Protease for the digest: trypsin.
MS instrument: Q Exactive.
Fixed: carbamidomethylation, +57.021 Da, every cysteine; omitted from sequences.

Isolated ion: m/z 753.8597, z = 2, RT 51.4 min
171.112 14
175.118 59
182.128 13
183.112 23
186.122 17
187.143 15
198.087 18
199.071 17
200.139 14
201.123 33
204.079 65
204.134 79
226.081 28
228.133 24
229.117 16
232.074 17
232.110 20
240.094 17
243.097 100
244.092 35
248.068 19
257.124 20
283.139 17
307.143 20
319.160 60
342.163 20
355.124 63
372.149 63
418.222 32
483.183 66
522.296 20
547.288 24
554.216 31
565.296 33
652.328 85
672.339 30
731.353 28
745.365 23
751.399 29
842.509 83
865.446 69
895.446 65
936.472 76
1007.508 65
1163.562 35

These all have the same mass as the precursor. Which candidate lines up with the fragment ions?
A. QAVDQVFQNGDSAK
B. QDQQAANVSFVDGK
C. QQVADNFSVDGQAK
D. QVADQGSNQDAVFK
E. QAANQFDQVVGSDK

B fits best.

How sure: 0.99
Matched peaks:
- y2-H2O, 186.122
- y2, 204.134
- b2-H2O, 226.081
- b2, 244.092
- internal-QQ, 257.124
- y3, 319.160
- b3-NH3, 355.124
- b3, 372.149
- y4, 418.222
- b4-NH3, 483.183
- y5-H2O, 547.288
- b5-NH3, 554.216
- y5, 565.296
- y6, 652.328
- y7, 751.399
- y8, 865.446
- y9, 936.472
- y10, 1007.508